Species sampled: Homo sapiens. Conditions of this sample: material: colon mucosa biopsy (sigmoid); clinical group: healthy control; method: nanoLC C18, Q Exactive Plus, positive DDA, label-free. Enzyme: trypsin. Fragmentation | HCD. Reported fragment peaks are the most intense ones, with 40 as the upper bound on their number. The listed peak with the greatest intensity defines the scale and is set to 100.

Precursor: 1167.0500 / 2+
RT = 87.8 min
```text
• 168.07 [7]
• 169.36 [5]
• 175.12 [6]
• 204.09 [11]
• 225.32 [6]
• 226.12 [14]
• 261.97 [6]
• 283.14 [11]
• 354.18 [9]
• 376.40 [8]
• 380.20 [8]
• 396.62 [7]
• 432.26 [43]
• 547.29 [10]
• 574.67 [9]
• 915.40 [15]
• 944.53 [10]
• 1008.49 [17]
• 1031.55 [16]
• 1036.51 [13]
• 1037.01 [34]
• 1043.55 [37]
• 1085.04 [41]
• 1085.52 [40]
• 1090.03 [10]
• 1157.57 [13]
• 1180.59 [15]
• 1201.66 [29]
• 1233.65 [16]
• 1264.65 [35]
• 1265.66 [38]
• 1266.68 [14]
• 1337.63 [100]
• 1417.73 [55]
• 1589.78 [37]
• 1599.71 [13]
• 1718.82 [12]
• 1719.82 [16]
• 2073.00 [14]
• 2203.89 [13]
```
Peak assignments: {"432.26": "y3", "547.29": "y4", "1031.55": "y9", "1201.66": "y11", "1417.73": "y13", "1589.78": "y15", "1718.82": "y16", "1008.49": "y19 2+", "1085.52": "y21 2+", "1719.82": "y16 isotope"}
Match: YPGPQ(+0.98)AEGDSEGLSQGLVDREK (prob. 0.90); YPGPQAEGDSEGLSQGLVDREK at M+1 (prob. 0.10)
The 1 Da shift has two readings: isotope or deamidation.
PTMs: deamidation on Q5
Calculated monoisotopic mass: 2332.0819 Da
Precursor mass error: +1.5 ppm
Bonds covered: 9 of 21
Source protein: Chromogranin-A (CHGA, P10645)
Protein's organism: Homo sapiens
Residues whose order the peaks leave open: P2-G3, P4-A6, G8-D9, S10-E11, G12-L13, S14-V18, R20-K22